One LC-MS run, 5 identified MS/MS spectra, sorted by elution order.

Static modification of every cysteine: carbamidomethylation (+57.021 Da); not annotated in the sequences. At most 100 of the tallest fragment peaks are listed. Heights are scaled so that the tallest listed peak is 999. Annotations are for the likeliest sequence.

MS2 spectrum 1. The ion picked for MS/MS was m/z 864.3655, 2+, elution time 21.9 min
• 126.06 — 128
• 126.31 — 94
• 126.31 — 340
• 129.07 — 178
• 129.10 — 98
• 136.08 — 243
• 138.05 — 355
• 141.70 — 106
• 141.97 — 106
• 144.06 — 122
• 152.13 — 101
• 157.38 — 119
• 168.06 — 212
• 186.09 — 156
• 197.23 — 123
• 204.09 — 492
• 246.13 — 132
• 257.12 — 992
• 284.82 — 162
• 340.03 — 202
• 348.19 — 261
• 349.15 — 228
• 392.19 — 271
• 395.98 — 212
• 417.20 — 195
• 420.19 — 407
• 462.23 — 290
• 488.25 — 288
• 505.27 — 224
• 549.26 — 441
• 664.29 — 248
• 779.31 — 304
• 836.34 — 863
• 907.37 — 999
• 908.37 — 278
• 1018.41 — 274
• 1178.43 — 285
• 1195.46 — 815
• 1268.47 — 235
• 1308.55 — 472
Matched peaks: 348.19 [y3]; 462.23 [y4]; 549.26 [y5]; 664.29 [y6]; 779.31 [y7]; 836.34 [y8]; 907.37 [y9]; 1195.46 [y11]; 1308.55 [y12]; 129.07 [b2]; 257.12 [b3]; 420.19 [b4]; 129.10 [y1-H2O]; 1018.41 [y10-NH3]; 1178.43 [y11-NH3]; 392.19 [a4]; 186.09 [int. GQ]; 349.15 [int. GQY]; 136.08 [imm Y]
Proposed sequence: AGQYLCQAGDDSNSNK (prob. 99%)
Mods: only the fixed ones
Molecular formula: C68H106N22O29S
Theoretical neutral mass: 1726.7217 Da
Precursor error: -3.0 ppm
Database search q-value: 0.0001
Measured neutral mass: 1726.716 Da
Order not shown by the fragments: A1-G2, C6-Q7, S14-K16

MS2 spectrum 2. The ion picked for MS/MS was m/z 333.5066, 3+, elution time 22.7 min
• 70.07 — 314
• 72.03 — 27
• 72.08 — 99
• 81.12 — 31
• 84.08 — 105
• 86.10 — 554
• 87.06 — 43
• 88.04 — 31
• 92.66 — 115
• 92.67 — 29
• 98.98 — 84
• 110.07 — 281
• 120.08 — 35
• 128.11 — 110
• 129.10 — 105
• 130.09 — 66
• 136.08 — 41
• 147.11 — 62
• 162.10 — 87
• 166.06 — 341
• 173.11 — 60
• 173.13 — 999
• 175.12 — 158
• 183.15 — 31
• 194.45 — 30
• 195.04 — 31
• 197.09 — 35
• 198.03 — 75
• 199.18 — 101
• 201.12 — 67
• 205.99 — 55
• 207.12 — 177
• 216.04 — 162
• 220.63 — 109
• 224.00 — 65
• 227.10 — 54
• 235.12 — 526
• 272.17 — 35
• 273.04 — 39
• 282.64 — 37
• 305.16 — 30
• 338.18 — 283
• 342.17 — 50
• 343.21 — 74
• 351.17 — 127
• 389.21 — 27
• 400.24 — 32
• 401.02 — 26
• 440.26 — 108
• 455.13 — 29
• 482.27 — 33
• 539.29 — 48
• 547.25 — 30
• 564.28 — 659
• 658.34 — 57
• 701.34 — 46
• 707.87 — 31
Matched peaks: 175.12 [y1]; 338.18 [y2]; 564.28 [y4]; 282.64 [y4^2+]; 701.34 [y5]; 351.17 [y5^2+]; 201.12 [b2]; 547.25 [y4-NH3]; 342.17 [y5-H2O^2+]; 173.13 [a2]; 207.12 [int. PH-CO]; 227.10 [int. PE]; 235.12 [int. PH]; 70.07 [imm P]; 86.10 [imm L/I]; 110.07 [imm H]; 136.08 [imm Y]
Proposed sequence: SIPHPEYR (prob. 98%)
Mods: none
Molecular formula: C45H67N13O13
Theoretical neutral mass: 997.4981 Da
Precursor error: -0.2 ppm
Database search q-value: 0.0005
Measured neutral mass: 997.498 Da
Order not shown by the fragments: S1-I2, P5-E6

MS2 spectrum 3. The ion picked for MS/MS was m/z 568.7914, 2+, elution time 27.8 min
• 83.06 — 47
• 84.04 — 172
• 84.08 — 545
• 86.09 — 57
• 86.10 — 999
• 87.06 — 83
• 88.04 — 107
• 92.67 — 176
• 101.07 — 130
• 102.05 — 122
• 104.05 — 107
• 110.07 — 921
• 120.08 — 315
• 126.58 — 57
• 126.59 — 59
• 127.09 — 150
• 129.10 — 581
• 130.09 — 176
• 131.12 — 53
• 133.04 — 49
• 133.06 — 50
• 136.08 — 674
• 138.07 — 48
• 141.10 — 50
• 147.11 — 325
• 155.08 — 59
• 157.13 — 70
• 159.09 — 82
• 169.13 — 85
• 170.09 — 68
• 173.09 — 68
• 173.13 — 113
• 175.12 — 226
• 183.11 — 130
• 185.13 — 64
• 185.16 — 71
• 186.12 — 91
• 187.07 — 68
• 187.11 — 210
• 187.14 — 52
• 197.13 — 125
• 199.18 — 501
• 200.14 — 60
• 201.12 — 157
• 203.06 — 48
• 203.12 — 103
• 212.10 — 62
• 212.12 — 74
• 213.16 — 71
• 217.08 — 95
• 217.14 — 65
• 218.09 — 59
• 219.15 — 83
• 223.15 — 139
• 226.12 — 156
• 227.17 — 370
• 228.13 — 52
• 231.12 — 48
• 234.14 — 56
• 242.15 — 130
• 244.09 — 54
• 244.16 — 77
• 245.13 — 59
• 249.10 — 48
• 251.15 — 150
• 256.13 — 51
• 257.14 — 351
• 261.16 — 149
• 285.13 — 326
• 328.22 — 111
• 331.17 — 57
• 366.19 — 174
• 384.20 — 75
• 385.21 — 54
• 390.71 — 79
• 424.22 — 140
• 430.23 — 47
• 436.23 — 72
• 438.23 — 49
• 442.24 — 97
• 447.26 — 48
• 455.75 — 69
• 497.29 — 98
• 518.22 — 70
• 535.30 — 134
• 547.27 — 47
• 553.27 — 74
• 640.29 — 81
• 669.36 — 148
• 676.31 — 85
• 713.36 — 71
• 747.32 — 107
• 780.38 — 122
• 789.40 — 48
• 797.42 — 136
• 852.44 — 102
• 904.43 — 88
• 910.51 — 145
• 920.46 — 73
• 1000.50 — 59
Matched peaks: 147.11 [y1]; 261.16 [y2]; 424.22 [y3]; 553.27 [y4]; 640.29 [y5]; 852.44 [y7]; 285.13 [b2]; 384.20 [b3]; 497.29 [b4]; 713.36 [b6]; 129.10 [y1-H2O]; 130.09 [y1-NH3]; 366.19 [b3-H2O]; 257.14 [a2]; 447.26 [int. FVIS]; 84.04 [imm E-H2O]; 84.08 [imm K-NH3]; 86.10 [imm L/I]; 87.06 [imm N]; 102.05 [imm E]; 110.07 [imm H]; 120.08 [imm F]; 136.08 [imm Y]
Proposed sequence: HFVISEYNK (prob. 99%)
Mods: none
Molecular formula: C53H77N13O15
Theoretical neutral mass: 1135.5662 Da
Precursor error: +1.8 ppm
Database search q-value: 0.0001
Measured neutral mass: 1135.568 Da
Order not shown by the fragments: H1-F2

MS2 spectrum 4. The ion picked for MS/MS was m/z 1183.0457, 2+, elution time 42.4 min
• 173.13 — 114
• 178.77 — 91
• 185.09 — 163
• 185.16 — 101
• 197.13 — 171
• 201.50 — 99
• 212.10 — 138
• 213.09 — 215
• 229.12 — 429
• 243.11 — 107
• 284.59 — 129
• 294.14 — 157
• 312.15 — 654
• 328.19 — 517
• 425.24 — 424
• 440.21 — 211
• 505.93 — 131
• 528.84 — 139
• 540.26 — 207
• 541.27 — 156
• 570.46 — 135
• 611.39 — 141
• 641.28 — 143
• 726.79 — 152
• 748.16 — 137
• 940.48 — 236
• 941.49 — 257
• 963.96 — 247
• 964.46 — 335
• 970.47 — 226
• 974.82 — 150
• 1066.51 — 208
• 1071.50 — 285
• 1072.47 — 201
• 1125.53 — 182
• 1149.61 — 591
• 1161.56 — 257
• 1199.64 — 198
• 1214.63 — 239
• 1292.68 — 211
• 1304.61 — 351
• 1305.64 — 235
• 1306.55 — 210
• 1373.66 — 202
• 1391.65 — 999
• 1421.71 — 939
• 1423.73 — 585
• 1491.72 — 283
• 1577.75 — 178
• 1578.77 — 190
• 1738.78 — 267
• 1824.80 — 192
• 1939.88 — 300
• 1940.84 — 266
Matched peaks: 611.39 [y5]; 1304.61 [y13]; 1391.65 [y14]; 1577.75 [y16]; 1824.80 [y18]; 213.09 [b2]; 312.15 [b3]; 425.24 [b4]; 540.26 [b5]; 1373.66 [y14-H2O]; 294.14 [b3-H2O]; 185.09 [a2]; 328.19 [int. VLD]; 1578.77 [y16 13C]
Proposed sequence: DPVLDSCSVSGSSAGSSCHTILK isolated at M+1 (prob. 90%)
Mods: only the fixed ones
Molecular formula: C95H158N28O38S2
Theoretical neutral mass: 2363.0733 Da
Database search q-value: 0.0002
Measured neutral mass: 2364.077 Da (M+1 peak)
Order not shown by the fragments: D1-P2, S6-C7, S8-V9, G11-C18, H19-K23

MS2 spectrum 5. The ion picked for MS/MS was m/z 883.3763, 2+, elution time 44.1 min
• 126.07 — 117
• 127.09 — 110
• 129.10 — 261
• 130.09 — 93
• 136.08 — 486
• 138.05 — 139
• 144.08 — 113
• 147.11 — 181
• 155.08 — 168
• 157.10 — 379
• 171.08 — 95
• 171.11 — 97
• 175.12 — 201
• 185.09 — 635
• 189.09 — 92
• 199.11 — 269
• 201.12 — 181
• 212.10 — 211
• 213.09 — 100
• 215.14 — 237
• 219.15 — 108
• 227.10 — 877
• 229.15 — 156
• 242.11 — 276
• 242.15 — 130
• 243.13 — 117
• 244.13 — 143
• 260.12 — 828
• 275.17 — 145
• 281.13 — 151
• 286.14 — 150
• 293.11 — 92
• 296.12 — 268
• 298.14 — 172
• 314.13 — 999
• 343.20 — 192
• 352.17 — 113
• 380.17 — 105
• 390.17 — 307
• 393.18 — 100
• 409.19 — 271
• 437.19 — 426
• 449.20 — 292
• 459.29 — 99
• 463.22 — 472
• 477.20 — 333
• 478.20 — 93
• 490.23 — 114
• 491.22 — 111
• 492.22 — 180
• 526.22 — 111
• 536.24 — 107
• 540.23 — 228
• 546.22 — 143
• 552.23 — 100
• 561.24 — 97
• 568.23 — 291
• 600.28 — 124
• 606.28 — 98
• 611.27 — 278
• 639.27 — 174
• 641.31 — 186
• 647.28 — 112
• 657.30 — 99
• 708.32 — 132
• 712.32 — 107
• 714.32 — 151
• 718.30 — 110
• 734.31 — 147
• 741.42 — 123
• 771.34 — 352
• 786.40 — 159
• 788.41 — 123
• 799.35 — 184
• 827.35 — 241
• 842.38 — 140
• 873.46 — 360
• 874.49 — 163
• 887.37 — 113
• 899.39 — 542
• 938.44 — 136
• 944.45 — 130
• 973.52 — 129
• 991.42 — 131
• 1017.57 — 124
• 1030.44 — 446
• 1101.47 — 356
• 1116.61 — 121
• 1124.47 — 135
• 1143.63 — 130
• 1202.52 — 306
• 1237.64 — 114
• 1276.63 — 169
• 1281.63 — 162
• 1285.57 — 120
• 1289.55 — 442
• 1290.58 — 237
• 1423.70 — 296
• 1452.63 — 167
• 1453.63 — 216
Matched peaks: 463.22 [y4]; 600.28 [y5]; 657.30 [y6]; 714.32 [y7]; 771.34 [y8]; 842.38 [y9]; 899.39 [y10]; 1030.44 [y11]; 1101.47 [y12]; 1202.52 [y13]; 1289.55 [y14]; 1452.63 [y15]; 185.09 [b2]; 314.13 [b3]; 477.20 [b4]; 296.12 [b3-H2O]; 546.22 [b5-H2O]; 718.30 [b7-H2O]; 157.10 [a2]; 286.14 [a3]; 449.20 [a4]; 242.11 [int. STA-H2O]; 260.12 [int. STA]; 298.14 [int. PEA]; 390.17 [int. PEY]; 136.08 [imm Y]; 1453.63 [y15 13C]
Proposed sequence: SPEYSTAMGAGGGHPEAF (prob. 99%)
Mods: none
Molecular formula: C76H108N20O27S
Theoretical neutral mass: 1764.7413 Da
Precursor error: -1.9 ppm
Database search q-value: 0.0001
Measured neutral mass: 1764.738 Da
Order not shown by the fragments: S1-P2, P15-F18

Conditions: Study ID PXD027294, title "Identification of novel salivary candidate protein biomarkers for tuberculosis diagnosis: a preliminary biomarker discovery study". Source organism: Homo sapiens. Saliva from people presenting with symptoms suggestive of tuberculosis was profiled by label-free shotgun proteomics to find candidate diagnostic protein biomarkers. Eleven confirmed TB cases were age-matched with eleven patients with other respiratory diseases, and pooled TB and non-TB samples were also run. Conditions of this sample: material: saliva. The digesting enzyme was trypsin. Data were collected with HCD fragmentation on Q Exactive.